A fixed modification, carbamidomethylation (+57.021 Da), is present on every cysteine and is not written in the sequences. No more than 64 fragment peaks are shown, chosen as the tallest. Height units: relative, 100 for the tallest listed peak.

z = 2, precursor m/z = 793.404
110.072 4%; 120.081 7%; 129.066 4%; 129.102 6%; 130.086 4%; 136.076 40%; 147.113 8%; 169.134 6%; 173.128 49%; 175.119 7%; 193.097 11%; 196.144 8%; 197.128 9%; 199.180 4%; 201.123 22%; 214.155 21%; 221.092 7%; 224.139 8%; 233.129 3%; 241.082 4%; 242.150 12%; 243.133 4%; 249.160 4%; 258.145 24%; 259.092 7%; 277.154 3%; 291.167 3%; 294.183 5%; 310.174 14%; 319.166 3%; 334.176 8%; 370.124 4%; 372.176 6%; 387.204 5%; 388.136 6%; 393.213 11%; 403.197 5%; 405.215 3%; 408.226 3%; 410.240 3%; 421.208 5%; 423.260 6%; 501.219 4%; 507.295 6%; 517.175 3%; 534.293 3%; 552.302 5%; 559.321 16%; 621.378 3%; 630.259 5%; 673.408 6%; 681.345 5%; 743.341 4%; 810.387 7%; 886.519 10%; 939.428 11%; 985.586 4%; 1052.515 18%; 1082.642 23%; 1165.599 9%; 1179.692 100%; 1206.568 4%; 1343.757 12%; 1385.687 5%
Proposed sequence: SLGYLLEEEELYK
Estimated probability: 0.99
PTMs: none; Molecular formula: C73H112N14O25; Bond coverage: 11 of 12; Observed mass: 1584.793 Da; Peptide ends: one end was not made by the enzyme; Order not shown by the fragments: S1-L2
Peak identities: 129.102 -> y1-H2O, 130.086 -> y1-NH3, 136.076 -> Y immonium, 147.113 -> y1, 173.128 -> a2, 201.123 -> b2, 258.145 -> b3, 310.174 -> y2, 334.176 -> int(LGY), 370.124 -> int(EEE-H2O), 372.176 -> int(LEE), 388.136 -> int(EEE), 393.213 -> a4, 403.197 -> b4-H2O, 421.208 -> b4, 423.260 -> y3, 501.219 -> int(LEEE), 517.175 -> int(EEEE), 534.293 -> b5, 552.302 -> y4, 681.345 -> y5, 810.387 -> y6, 939.428 -> y7, 1052.515 -> y8, 1165.599 -> y9, 1385.687 -> y11

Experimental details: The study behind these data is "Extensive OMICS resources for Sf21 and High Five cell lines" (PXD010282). Species in the dataset: Spodoptera frugiperda and Trichoplusia ni. Sample conditions: strain: Sf21; material: cells; extract: tryptic peptides, high pH reversed-phase prefractionated; method: MaxQuant Andromeda peak list, HCD FTMS. Digest: trypsin. These are deconvoluted peaks, so an ion of higher charge, the precursor included, can appear at its 1+ m/z.